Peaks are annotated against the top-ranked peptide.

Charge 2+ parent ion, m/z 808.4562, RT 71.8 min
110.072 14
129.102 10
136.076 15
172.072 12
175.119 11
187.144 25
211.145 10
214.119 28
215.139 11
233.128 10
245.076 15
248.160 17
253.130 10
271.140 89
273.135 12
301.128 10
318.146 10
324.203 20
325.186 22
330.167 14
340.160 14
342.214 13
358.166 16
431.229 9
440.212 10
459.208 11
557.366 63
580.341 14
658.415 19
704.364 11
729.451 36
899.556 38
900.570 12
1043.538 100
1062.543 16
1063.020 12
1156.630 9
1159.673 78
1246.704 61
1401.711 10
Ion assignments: 248.16 [y2+ +TK], 557.37 [y5+ +PLV], 658.42 [y6+ +T], 729.45 [y7+ +A], 899.56 [y9+ +GI], 1159.67 [y11+ +PY], 580.34 [y11++], 1246.70 [y12+ +S], 214.12 [b2+ +VN], 271.14 [b3+ +G], 129.10 [y1-H2O+], 253.13 [b3-H2O+], 440.21 [b5-NH3+], 172.07 [int. NG], 211.15 [int. PL], 318.15 [int. PYG], 431.23 [int. PYGI], 136.08 [immonium Y]
Match: VNGVSPYGIATPLVTK 0.99
Modifications: none | Elemental formula: C74H122N18O22 | Monoisotopic mass: 1614.8981 Da | Matched intensity: 58% | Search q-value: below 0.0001 | Precursor neutral mass: 1614.898 Da | Stretches of unproven order: V1-N2, P6-Y7, G8-I9, P12-V14, T15-K16

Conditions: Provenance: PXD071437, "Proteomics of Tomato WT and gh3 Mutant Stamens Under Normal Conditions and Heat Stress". The sample originates from Solanum lycopersicum. Proteins were proteolysed with trypsin. MS instrument: Q Exactive.